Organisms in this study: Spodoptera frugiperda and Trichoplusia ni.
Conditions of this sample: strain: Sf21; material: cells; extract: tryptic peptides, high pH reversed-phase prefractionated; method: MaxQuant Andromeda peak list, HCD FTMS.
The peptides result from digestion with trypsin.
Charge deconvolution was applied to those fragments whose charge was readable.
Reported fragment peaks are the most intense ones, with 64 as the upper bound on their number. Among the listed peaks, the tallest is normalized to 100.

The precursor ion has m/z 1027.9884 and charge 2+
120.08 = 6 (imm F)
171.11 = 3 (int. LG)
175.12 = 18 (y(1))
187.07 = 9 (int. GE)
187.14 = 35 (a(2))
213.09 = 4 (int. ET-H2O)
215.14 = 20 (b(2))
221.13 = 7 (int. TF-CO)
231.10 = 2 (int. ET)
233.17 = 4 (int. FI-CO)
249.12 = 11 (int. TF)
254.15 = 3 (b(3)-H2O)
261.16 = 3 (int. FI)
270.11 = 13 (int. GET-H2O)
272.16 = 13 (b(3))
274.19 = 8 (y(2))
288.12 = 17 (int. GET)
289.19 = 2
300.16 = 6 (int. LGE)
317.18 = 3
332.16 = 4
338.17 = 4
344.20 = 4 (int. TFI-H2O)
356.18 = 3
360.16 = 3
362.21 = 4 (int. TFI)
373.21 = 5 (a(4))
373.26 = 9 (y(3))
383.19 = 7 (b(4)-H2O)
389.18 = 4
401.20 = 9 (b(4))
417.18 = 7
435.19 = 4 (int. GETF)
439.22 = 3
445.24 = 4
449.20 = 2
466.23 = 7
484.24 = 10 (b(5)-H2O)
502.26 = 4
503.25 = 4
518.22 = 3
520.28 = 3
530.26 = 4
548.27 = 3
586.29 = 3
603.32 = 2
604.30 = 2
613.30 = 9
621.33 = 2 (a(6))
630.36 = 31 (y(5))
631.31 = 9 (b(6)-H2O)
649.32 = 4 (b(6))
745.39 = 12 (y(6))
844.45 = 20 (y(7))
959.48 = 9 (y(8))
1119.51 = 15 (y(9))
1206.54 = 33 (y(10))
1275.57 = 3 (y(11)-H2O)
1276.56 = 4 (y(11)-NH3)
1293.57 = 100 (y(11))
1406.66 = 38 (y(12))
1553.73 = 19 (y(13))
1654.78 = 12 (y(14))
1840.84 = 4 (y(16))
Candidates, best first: {"TLGETFISSC[Carbamidomethyl]DVDQEVVR": 0.99}
Mods: carbamidomethylation on C10
Theoretical neutral mass: 2053.9626 Da
Intensity explained: 87%
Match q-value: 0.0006
Precursor neutral mass: 2053.962 Da
Order taken from the database: T1-L2, Q14-E15